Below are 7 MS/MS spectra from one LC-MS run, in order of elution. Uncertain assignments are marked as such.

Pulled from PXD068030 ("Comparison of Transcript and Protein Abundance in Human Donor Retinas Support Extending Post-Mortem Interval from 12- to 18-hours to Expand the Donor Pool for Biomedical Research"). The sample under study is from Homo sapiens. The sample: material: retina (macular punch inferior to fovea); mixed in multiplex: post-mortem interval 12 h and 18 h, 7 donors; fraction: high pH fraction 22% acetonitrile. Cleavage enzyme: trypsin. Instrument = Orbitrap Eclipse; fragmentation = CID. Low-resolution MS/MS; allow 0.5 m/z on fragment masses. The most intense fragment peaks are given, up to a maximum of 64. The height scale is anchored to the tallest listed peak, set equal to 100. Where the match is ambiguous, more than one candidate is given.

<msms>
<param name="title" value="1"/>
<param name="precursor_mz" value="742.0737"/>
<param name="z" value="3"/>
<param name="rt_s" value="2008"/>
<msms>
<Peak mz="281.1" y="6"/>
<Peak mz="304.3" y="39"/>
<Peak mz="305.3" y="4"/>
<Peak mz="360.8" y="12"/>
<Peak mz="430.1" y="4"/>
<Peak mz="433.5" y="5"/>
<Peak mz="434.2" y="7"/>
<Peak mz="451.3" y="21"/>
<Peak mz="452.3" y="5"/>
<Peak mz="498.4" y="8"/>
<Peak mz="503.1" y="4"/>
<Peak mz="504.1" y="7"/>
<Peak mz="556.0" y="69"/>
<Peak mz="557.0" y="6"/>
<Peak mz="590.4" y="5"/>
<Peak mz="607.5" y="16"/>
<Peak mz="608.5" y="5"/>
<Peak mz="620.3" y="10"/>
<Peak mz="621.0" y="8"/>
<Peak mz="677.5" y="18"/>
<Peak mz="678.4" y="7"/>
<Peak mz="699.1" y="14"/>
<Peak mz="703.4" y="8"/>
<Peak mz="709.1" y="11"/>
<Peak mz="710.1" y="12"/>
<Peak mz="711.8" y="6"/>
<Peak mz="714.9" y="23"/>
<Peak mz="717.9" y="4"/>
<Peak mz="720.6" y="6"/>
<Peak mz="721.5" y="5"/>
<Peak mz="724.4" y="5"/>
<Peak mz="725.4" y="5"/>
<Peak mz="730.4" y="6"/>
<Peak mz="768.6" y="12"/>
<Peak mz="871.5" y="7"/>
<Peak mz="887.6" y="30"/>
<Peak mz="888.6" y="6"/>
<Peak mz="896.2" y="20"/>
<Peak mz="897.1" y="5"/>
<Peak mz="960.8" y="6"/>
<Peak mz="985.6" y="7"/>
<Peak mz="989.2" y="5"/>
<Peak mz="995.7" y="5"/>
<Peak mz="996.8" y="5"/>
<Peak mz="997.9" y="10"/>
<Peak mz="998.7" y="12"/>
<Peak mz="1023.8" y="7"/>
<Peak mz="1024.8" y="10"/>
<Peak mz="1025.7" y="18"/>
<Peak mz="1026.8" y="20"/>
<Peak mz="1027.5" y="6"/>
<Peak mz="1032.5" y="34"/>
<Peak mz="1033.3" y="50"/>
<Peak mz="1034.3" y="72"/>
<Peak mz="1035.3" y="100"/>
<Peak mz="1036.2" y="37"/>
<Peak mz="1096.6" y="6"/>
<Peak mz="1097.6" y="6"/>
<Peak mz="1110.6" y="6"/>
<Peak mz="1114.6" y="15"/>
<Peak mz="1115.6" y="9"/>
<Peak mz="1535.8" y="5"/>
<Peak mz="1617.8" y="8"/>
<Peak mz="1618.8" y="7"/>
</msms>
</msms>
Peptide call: (+304.21)-EK(+304.21)EDENC(+47.98)LRK(+304.21) (strong)
Peak assignments:
304.3 y2++
360.8 y3++
451.3 y1
452.3 y1 iso1
498.4 b3++
556.0 b4++
590.4 y2-NH3
607.5 y2
608.5 y2 iso1
620.3 b5++
677.5 b6++
720.6 y3
871.5 y4
887.6 b9++
896.2 y9++
985.6 y5
995.7 b3
1096.6 y6-H2O
1110.6 b4
1114.6 y6
1115.6 y6 iso1
1617.8 b8
1618.8 b8 iso1

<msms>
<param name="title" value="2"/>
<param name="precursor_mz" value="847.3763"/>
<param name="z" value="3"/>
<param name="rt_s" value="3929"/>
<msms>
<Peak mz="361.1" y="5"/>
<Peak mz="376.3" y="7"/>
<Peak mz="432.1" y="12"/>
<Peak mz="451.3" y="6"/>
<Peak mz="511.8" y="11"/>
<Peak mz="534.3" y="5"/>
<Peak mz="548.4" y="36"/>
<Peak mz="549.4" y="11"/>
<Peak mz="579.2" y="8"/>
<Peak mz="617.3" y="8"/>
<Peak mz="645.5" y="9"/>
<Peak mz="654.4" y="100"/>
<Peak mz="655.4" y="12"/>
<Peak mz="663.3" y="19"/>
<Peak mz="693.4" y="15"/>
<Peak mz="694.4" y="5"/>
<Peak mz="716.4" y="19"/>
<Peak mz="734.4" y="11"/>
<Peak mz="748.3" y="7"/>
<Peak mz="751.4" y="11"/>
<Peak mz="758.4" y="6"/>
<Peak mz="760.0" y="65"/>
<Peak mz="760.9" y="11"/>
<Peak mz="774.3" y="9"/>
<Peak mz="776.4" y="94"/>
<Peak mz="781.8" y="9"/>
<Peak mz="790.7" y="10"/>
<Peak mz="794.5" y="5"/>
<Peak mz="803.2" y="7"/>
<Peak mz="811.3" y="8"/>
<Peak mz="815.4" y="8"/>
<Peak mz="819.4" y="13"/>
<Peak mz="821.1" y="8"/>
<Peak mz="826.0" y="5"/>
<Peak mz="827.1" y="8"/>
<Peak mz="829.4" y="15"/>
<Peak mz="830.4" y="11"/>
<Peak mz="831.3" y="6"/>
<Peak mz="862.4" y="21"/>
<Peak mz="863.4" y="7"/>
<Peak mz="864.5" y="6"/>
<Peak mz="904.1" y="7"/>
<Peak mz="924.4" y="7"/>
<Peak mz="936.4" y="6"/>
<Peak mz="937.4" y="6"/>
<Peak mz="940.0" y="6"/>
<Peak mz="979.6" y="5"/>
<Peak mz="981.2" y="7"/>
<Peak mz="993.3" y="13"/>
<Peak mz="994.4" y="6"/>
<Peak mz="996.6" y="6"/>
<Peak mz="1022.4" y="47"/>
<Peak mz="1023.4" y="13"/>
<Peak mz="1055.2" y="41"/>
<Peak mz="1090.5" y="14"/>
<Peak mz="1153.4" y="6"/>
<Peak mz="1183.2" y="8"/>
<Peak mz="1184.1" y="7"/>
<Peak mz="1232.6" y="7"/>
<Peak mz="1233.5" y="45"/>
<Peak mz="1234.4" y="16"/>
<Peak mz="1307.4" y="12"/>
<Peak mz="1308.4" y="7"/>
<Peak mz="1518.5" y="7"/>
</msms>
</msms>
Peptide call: (+304.21)-AGDWQC(+57.02)PNPGC(+57.02)GN(+0.98)QNFAWR (strong) / (+304.21)-AGDWQC(+57.02)PNPGC(+57.02)GNQ(+0.98)NFAWR (very weak)
The fragments leave the site open.
Peak assignments, taking the likeliest candidate:
361.1 y2
376.3 b1
432.1 y3
511.8 b6++
548.4 b3
549.4 b3 iso1
579.2 y4
654.4 y11++
693.4 y5
716.4 b4-H2O
734.4 b4
760.0 y13++
774.3 b11++
862.4 b5
863.4 b5 iso1
904.1 y15++
924.4 b14++
936.4 y7
993.3 y8
1022.4 b6
1023.4 b6 iso1
1055.2 b16++
1090.5 b17++
1153.4 y9
1233.5 b8
1234.4 b8 iso1
1307.4 y11
1308.4 y11 iso1
1518.5 y13

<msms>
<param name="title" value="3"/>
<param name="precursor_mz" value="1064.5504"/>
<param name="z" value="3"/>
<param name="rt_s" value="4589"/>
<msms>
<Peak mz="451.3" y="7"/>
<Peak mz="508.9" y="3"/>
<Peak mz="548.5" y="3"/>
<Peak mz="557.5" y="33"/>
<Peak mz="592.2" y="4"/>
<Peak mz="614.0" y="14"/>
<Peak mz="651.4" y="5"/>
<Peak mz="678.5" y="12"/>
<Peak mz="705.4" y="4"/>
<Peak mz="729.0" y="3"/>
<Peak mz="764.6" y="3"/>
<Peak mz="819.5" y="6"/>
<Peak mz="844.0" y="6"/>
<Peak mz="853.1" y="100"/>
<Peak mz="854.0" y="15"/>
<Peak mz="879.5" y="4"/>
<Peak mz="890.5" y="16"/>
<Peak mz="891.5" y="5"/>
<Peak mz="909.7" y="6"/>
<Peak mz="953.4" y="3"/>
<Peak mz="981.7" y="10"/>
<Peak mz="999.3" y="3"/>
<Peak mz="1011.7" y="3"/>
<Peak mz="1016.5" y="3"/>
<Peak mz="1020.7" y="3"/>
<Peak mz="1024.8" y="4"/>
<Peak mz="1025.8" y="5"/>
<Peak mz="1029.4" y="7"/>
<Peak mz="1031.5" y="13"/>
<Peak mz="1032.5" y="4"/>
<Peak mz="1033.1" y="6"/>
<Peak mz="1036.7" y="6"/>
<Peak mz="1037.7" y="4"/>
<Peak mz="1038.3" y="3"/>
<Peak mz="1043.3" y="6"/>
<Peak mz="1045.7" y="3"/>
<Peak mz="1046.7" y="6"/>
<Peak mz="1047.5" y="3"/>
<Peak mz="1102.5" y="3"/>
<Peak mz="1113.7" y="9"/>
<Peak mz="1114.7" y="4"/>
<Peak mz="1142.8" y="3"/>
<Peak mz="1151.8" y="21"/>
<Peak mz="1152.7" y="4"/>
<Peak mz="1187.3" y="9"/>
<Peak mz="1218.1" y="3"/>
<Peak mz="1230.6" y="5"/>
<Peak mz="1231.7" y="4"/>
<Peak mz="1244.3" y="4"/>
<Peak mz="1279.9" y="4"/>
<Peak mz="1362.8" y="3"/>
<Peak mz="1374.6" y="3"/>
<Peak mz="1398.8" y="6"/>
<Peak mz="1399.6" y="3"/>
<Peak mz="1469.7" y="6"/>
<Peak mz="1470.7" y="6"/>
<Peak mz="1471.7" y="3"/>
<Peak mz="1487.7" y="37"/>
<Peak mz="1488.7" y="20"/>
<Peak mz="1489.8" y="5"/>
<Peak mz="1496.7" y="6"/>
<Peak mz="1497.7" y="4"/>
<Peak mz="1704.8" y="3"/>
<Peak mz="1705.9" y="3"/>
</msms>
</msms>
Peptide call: (+304.21)-SEIANAPDGAGSLPC(+47.98)TELPHDLSLK(+304.21) (strong)
Peak assignments:
451.3 y1
508.9 y6++
557.5 y7++
614.0 y8++
651.4 y3
678.5 y9++ or y16+++
705.4 b4
764.6 y4
819.5 b5
853.1 y12++
879.5 y5
890.5 b6
891.5 b6 iso1
981.7 y15++
1016.5 y6
1031.5 b18-H2O++ or b18-NH3++
1045.7 y17++
1102.5 b8
1113.7 y7
1114.7 y7 iso1
1151.8 y19++
1187.3 y20++
1230.6 b10
1231.7 b10 iso1
1244.3 y21++
1279.9 y22++
1374.6 b12
1469.7 b13-H2O
1487.7 b13
1488.7 b13 iso1

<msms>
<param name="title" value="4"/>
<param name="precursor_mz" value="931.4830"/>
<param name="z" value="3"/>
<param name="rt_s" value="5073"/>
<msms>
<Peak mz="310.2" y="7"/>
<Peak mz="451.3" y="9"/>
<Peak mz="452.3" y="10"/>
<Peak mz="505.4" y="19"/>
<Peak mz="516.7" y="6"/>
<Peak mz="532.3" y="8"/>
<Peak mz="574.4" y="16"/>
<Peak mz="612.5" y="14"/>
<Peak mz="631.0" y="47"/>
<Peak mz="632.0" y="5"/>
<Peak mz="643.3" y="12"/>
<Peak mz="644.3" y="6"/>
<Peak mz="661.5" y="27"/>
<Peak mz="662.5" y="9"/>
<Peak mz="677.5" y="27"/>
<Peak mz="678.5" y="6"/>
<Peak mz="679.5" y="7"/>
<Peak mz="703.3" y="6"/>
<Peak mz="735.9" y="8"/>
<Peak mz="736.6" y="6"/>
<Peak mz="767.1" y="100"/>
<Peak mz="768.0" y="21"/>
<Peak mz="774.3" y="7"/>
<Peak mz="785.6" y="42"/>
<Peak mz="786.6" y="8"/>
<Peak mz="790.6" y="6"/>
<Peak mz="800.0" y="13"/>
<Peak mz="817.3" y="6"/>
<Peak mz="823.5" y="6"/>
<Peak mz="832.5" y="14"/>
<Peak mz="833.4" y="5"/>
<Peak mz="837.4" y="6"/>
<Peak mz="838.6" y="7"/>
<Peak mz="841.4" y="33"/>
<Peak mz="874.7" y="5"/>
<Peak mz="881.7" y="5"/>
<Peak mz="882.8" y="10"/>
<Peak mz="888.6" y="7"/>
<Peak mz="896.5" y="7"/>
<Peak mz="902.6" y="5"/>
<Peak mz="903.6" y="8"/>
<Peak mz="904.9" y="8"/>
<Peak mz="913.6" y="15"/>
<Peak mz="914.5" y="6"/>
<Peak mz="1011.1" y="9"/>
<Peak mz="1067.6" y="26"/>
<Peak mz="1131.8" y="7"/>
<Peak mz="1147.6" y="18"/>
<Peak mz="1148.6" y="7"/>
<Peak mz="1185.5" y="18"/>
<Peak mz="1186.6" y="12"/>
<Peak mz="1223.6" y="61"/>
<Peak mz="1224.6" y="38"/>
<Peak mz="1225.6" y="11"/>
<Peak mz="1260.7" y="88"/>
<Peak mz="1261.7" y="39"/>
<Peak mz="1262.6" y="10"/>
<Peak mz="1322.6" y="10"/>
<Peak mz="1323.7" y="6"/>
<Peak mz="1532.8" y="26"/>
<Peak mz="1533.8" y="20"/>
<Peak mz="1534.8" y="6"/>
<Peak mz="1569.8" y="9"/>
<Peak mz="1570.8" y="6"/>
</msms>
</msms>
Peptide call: (+304.21)-SIPTEAEDIPIVPTTSGTMMELR (strong)
Peak assignments:
452.3 b6++
505.4 b2
574.4 a3
612.5 y11++
631.0 b9++
703.3 b4
735.9 b11++
767.1 y14++
785.6 b12++
823.5 y15++
832.5 b5
833.4 b5 iso1
837.4 y7
903.6 b6
1147.6 b8
1148.6 b8 iso1
1223.6 y11
1224.6 y11 iso1
1260.7 b9
1261.7 b9 iso1
1322.6 y12
1323.7 y12 iso1
1532.8 y14
1533.8 y14 iso1
1569.8 b12
1570.8 b12 iso1

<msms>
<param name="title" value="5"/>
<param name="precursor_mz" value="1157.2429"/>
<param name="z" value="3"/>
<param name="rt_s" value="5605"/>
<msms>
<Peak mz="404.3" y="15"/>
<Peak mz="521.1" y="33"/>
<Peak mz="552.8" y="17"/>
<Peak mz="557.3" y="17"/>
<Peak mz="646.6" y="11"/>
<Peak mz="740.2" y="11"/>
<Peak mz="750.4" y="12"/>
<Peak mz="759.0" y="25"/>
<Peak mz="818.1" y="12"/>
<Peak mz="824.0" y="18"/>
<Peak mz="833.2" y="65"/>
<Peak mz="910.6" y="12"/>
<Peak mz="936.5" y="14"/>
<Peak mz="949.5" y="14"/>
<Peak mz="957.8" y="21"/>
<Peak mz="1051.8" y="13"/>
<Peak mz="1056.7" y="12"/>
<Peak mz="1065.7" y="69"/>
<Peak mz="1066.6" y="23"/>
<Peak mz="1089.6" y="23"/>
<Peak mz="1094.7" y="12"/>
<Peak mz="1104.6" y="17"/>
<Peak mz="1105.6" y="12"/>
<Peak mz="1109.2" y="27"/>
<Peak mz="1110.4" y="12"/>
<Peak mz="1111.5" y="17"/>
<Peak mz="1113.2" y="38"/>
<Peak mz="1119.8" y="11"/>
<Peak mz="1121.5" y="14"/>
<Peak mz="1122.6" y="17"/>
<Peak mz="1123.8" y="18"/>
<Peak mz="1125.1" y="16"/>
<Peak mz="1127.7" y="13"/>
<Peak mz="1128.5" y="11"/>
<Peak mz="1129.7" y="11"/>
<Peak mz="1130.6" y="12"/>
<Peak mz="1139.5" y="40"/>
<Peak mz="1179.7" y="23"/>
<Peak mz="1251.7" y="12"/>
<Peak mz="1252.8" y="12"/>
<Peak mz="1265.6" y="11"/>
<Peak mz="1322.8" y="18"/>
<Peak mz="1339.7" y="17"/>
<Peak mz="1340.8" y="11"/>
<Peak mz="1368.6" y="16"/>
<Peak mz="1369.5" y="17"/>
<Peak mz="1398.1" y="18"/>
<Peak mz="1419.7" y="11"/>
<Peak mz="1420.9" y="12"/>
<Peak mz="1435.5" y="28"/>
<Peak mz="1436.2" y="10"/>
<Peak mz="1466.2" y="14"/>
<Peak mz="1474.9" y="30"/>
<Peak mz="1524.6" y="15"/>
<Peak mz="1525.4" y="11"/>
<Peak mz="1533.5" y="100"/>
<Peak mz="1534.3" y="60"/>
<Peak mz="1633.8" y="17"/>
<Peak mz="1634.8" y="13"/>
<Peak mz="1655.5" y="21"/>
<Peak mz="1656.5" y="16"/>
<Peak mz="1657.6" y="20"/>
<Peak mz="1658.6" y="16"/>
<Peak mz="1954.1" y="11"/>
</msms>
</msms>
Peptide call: (+304.21)-VPVPEGLDLDAWINEPLSDSESEDERPR as its M+1 isotope (strong)
Peak assignments:
404.3 b1
552.8 y9++
557.3 y4
759.0 y13++
1056.7 y18-H2O++
1065.7 y18++
1104.6 y9
1105.6 y9 iso1
1111.5 b8
1179.7 y20++
1339.7 b10
1340.8 b10 iso1
1419.7 y12
1420.9 y12 iso1
1435.5 y25++
1533.5 y27++

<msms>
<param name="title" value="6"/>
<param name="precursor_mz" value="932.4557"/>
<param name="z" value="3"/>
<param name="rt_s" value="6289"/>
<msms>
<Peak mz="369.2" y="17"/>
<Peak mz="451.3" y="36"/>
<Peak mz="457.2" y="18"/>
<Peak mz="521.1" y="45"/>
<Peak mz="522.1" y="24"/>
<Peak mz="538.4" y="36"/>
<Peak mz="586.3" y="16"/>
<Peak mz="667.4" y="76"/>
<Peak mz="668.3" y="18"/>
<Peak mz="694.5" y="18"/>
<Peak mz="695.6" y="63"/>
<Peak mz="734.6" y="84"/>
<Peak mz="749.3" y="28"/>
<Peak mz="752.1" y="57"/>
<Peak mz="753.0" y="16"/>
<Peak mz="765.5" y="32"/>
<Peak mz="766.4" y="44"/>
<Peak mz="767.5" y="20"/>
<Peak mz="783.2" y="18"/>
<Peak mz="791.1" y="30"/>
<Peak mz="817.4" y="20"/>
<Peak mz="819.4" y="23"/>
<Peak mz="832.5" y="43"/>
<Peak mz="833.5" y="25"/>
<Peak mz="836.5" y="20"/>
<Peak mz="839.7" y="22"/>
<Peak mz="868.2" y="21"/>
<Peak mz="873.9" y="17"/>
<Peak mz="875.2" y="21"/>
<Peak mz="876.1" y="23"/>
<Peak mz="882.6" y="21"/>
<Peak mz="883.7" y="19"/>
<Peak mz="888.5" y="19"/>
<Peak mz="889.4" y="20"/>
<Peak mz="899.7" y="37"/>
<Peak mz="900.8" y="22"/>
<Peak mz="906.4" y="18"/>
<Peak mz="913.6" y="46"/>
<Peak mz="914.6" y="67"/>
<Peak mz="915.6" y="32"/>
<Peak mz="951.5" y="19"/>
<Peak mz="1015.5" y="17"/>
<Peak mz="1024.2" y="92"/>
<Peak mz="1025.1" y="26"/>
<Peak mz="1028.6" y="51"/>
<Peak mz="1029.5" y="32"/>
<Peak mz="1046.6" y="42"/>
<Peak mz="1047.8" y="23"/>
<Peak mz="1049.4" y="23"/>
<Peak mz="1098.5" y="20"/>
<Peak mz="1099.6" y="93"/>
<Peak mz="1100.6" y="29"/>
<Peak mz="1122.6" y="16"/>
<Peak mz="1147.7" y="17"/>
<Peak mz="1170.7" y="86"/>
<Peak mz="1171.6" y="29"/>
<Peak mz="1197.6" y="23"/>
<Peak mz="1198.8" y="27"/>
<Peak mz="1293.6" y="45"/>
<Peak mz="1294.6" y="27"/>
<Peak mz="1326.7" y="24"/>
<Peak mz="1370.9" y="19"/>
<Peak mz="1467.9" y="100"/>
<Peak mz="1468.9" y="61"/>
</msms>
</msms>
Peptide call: (+304.21)-EGDIITLTNQIDENWYEGMLH (moderate) / (+304.21)-EGDIITLTNQIDENWYEGMIH (very weak)
The I/L forms fit the peaks equally well.
Peak assignments, taking the likeliest candidate:
457.2 y4
586.3 y5
695.6 b10++
749.3 y6
752.1 b11++
832.5 b5
833.5 b5 iso1
873.9 b13++
875.2 y14++
1024.2 b15++
1028.6 b7-H2O
1029.5 b7-H2O iso1
1046.6 b7
1047.8 b7 iso1
1049.4 y8
1147.7 b8
1198.8 b18++
1293.6 y10
1294.6 y10 iso1

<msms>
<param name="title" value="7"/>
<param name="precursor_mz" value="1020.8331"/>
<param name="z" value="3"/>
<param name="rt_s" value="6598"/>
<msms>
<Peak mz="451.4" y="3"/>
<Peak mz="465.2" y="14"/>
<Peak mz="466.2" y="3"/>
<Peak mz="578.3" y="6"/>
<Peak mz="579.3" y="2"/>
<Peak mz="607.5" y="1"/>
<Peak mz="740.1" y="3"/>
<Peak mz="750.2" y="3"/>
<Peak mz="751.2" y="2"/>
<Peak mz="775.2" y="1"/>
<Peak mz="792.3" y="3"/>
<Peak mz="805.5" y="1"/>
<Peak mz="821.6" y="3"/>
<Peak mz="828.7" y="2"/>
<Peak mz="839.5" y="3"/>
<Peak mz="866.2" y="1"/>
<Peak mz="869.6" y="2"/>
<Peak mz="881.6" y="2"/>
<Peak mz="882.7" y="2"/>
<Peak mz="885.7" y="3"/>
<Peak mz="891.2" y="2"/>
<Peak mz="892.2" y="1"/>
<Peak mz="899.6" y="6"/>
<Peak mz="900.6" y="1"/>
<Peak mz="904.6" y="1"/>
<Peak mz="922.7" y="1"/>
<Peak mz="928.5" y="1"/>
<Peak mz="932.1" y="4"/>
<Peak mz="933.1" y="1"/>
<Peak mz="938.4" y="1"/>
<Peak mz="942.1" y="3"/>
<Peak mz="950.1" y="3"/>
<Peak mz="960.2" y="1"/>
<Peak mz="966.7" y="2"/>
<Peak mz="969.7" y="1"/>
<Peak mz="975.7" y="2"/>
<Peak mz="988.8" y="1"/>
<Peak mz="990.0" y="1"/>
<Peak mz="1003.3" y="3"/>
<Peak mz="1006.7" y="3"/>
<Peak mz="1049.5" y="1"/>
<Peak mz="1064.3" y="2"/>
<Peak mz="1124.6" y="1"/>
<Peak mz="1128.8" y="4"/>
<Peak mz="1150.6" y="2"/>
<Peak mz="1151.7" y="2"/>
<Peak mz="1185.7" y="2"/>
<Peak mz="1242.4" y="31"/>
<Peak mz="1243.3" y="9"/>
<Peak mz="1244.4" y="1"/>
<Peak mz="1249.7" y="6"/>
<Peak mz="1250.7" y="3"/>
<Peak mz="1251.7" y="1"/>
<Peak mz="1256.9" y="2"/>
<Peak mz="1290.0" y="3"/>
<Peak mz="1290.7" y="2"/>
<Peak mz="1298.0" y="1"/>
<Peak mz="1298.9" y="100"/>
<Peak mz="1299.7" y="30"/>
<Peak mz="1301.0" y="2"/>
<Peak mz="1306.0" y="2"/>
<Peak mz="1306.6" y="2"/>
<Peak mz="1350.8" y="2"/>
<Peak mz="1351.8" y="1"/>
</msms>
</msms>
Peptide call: (+304.21)-VFVHGDDLSGFYQEIDENILPSDF (strong)
Peak assignments:
465.2 y4
466.2 y4 iso1
578.3 y5
579.3 y5 iso1
740.1 b11++
821.6 b12++
885.7 b13++
950.1 b14++
1006.7 b15++
1185.7 b18++
1242.4 b19++
1298.9 b20++